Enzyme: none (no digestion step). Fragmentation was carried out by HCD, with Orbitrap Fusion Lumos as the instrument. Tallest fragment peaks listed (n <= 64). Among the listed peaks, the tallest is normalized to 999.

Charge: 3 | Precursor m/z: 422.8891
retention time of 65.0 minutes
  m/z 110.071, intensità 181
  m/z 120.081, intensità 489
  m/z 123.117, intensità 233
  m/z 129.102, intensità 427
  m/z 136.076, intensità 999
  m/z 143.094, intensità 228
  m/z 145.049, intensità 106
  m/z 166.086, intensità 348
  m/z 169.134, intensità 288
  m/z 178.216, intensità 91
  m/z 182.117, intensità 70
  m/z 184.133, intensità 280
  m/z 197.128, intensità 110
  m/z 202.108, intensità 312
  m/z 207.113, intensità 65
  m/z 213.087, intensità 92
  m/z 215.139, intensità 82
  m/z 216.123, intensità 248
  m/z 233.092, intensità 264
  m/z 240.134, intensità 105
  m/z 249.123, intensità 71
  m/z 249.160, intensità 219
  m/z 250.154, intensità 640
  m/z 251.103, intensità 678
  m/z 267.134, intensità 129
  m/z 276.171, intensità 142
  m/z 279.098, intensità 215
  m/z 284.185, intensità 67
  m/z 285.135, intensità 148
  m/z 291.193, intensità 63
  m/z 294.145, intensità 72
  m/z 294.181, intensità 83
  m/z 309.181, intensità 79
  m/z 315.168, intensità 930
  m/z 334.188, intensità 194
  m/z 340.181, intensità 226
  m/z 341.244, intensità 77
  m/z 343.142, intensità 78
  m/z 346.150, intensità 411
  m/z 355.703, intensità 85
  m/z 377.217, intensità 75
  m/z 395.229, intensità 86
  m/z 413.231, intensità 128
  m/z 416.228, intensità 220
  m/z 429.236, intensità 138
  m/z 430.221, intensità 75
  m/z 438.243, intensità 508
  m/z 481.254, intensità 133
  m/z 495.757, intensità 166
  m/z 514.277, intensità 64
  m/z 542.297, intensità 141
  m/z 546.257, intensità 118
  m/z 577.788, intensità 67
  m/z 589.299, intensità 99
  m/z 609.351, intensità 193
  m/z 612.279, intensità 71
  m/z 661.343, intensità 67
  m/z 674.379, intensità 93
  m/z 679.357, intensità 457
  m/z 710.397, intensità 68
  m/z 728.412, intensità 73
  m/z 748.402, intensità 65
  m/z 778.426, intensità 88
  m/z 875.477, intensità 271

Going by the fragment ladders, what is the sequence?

Precursor at m/z 422.8891 and 3+, hence neutral mass 1265.645 Da.

y ions read from the C-terminal end; the starting point is water plus a proton (19.018):
y1 166.086: +147.068 = F
y2 267.134: +101.048 = T
y3 395.229: +128.095 = K
y4 542.297: +147.068 = F
y5 679.357: +137.060 = H
y6 778.426: +99.069 = V
y7 875.477: +97.051 = P
From the last y ion up to MH+: 391.18 = a gap of unknown composition

Putting the steps together: [391.18 Da]PVHFKTF. This is not a full sequence.

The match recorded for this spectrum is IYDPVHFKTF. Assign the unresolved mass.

- IYD: calculated 391.174, observed 391.18
The peptide's calculated mass is 1265.644 Da.

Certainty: firm
Matched peaks:
- y1, 166.086
- y2, 267.134
- y3, 395.229
- y4, 542.297
- y5, 679.357
- y5++, 340.181
- y6, 778.426
- y7, 875.477
- y7++, 438.243
- y8++, 495.757
- y2-H2O, 249.123
- y3-H2O, 377.217
- y5-H2O, 661.343
- y7-H2O++, 429.236
- a2, 249.160
- internal PVH, 334.188
- internal HFK, 413.231
- internal PVHF, 481.254
- internal HFKT, 514.277
- internal PVHFK, 609.351
- internal PVHFKT, 710.397
- immonium H, 110.071
- immonium F, 120.081
- immonium Y, 136.076